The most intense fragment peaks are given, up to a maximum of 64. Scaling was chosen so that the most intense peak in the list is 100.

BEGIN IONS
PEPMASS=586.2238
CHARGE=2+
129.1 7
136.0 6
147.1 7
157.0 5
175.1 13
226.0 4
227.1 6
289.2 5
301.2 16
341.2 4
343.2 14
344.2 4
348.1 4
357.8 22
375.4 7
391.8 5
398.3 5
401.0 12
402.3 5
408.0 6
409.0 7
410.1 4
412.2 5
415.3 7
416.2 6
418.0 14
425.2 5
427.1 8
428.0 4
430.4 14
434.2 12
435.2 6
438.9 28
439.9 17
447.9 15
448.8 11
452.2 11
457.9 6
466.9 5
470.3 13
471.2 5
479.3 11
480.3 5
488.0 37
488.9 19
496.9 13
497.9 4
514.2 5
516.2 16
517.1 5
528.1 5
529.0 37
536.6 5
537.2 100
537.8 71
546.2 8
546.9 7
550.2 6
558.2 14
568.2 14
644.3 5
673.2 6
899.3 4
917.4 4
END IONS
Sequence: REDDAES(ph)GGR - near certain, 99%
Calculated mass: 1170.4303 Da
Precursor error: +2.4 ppm
Share of listed intensity explained: 25%
Bond coverage: 4 of 9
Protein match: Band 4.1-like protein 1 (Epb41l1, Q9Z2H5)
Location: 455-464
Protein's organism: Mus musculus
Order not shown by the fragments: R1-D3, A5-S7
Peak assignments: 175.1 (y1) | 289.2 (y3) | 401.0 (b3) | 516.2 (b4) | 157.0 (y1-H2O) | 558.2 (y6-H3PO4) | 673.2 (y7-H3PO4) | 917.4 (y9-H3PO4) | 899.3 (b9-H3PO4) | 129.1 (a1) | 537.2 (prec-H3PO4++) | 517.1 (b4 isotope)

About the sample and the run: Organism of origin: Mus musculus. Acquisition instrument: Orbitrap Fusion Lumos. Fragment masses are of low resolution, good to about 0.5 m/z.